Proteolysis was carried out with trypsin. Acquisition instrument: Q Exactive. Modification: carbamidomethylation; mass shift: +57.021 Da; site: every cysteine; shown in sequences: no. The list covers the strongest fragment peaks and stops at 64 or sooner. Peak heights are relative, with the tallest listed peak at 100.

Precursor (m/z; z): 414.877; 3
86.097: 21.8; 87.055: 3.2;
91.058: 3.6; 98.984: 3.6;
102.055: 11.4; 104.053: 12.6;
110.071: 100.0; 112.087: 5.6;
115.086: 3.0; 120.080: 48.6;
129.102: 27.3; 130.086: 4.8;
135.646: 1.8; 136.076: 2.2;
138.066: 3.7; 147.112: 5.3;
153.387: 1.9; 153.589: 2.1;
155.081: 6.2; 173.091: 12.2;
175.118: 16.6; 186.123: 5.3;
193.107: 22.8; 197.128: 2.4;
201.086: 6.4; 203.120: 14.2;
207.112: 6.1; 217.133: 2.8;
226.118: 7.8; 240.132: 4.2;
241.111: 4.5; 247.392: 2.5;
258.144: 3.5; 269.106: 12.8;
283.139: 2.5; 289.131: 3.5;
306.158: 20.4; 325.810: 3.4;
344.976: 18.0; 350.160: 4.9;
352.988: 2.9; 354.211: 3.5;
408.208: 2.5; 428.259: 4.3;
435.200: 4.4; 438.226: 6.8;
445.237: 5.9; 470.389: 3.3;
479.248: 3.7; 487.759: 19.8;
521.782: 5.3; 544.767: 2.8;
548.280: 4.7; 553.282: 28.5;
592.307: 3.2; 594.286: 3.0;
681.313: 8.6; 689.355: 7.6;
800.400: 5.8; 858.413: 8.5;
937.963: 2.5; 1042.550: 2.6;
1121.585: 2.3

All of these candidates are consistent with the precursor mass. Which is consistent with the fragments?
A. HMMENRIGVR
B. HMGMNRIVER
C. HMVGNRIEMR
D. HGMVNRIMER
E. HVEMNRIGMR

C: HMVGNRIEMR.

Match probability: 99%
Fragment assignments:
* 86.097 = imm L/I
* 87.055 = imm N
* 102.055 = imm E
* 104.053 = imm M
* 110.071 = imm H
* 112.087 = imm R-NH3
* 175.118 = y1
* 241.111 = a2
* 269.106 = b2
* 289.131 = y2-NH3
* 306.158 = y2
* 350.160 = b3-H2O
* 435.200 = y3
* 438.226 = y7++
* 479.248 = y8-NH3++
* 487.759 = y8++
* 544.767 = y9-NH3++
* 548.280 = y4
* 553.282 = y9++
* 858.413 = y7-NH3